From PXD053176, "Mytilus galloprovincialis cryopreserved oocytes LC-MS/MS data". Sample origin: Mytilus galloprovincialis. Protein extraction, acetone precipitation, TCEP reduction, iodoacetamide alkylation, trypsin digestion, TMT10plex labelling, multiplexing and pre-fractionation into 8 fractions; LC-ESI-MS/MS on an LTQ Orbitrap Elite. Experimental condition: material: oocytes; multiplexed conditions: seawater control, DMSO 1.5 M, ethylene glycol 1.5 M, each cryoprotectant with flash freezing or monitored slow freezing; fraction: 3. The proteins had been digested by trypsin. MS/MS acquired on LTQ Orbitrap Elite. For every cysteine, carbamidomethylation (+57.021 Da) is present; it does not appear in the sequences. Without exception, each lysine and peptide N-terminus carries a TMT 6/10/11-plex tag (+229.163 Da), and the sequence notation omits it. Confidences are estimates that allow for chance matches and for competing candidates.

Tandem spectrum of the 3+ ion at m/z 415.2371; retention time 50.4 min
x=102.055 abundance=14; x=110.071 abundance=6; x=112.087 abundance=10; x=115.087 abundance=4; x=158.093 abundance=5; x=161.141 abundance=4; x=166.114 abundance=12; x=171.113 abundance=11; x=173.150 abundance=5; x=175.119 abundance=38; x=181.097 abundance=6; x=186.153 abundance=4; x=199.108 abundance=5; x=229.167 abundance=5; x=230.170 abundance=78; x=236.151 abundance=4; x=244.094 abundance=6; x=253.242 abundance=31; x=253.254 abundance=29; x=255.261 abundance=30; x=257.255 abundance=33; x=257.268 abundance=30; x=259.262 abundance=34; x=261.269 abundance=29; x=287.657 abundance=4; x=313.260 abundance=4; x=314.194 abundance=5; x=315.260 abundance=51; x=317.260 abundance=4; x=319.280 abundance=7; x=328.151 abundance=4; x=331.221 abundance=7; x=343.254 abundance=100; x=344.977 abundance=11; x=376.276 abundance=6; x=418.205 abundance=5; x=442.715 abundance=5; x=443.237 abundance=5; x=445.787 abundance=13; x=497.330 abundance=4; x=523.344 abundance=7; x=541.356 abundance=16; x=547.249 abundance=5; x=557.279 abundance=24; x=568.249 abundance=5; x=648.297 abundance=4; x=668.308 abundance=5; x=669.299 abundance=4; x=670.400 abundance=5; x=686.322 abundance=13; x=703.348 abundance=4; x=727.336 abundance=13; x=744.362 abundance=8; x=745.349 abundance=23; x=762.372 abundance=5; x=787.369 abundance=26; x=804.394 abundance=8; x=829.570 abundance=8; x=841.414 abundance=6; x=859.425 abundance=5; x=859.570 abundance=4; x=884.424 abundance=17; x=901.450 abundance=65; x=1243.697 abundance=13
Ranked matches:
  IPTENERR - confident
Molecular formula: C49[13C]4H91N16[15N]O17; Calculated mass: 1242.6883 Da; Error: +0.9 ppm; Bond coverage: 6 of 7; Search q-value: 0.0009; Source protein: Receptor ligand binding region domain-containing protein (MGAL_10B066562, A0A8B6ECP3); Species: Mytilus galloprovincialis
What each peak is: imm E at 102.055; imm R-NH3 at 112.087; y1-NH3 at 158.093; y2(2+) at 166.114; internal PT-CO at 171.113; y1 at 175.119; internal PT-H2O at 181.097; internal PT at 199.108; whole tag at 230.170; internal EN at 244.094; y4(2+) at 287.657; y2-NH3 at 314.194; a1 at 315.260; internal PTE at 328.151; y2 at 331.221; b1 at 343.254; y7-NH3(2+) at 442.715; y3-NH3 at 443.237; b3-H2O at 523.344; b3 at 541.356; y4-NH3 at 557.279; b4 at 670.400; y5-NH3 at 686.322; y5 at 703.348; internal PTENER at 727.336; y6-NH3 at 787.369; y6 at 804.394; y7-NH3 at 884.424; y7 at 901.450; parent at 1243.697